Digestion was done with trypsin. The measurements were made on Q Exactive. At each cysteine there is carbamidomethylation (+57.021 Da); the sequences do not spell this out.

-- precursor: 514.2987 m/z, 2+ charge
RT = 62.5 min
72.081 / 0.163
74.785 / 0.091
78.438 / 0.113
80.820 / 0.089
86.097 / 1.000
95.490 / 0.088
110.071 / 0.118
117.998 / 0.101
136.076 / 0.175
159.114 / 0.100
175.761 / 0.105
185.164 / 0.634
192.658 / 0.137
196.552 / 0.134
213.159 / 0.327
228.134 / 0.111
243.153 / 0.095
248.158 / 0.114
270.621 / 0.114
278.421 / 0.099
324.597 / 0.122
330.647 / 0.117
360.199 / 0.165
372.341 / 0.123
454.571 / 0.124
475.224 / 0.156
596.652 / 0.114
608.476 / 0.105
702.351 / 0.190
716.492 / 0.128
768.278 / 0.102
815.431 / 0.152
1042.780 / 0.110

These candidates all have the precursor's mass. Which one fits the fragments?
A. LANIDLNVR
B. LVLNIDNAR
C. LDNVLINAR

B fits best. b and y ions that find a matching peak: 0 for A, 5 for B and 1 for C.

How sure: 99%
Peak labels: immonium V at 72.08 | immonium L/I at 86.10 | a2 at 185.16 | b2 at 213.16 | internal LN at 228.13 | y3 at 360.20 | y4 at 475.22 | y6 at 702.35 | y7 at 815.43